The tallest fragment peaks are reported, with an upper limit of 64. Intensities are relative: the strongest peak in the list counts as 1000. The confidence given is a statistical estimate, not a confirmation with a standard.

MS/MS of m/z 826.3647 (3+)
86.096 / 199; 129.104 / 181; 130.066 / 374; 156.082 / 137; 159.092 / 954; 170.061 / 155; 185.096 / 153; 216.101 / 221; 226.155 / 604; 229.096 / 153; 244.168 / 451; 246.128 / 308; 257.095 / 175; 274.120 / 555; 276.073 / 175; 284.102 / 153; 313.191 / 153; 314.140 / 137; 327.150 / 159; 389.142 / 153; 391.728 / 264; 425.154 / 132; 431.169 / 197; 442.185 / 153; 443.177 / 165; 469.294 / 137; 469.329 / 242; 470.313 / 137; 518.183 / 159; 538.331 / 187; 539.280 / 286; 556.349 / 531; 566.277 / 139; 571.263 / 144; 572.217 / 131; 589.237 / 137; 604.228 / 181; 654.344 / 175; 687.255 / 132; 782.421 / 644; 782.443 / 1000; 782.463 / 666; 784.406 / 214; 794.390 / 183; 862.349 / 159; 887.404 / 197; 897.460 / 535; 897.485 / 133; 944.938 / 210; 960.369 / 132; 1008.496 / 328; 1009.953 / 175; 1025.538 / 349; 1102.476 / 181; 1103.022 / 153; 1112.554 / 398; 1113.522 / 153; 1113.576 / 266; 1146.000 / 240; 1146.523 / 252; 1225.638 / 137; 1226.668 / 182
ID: WSWEDWSDC[Carbamidomethyl]LSQDPESPKPK [almost certain]
Modifications: carbamidomethylation on C9
Calculated monoisotopic mass: 2476.0641 Da
Mass error: +3.3 ppm
Intensity explained: 51%
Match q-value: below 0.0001
Source protein: Nuclear cap-binding protein subunit 1 (NCBP1, Q09161)
Protein positions: 428-447
Protein's organism: Homo sapiens
Order not shown by the fragments: W3-E4, W6-C9, P14-E15, S16-K18, P19-K20
Annotation: 244.17 y2 | 556.35 y5 | 782.44 y7 | 391.73 y7++ | 897.46 y8 | 1025.54 y9 | 1112.55 y10 | 1225.64 y11 | 887.40 y15++ | 944.94 y16++ | 1102.48 y18++ | 1146.00 y19++ | 274.12 b2 | 589.24 b4 | 226.16 y2-H2O | 538.33 y5-H2O | 1008.50 y9-NH3 | 442.19 b3-H2O | 246.13 a2 | 539.28 int(PESPK) | 86.10 immonium L/I | 159.09 immonium W

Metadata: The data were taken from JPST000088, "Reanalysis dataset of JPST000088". Species of origin: Homo sapiens. Protease used: trypsin. Spectrometer: TripleTOF 5600.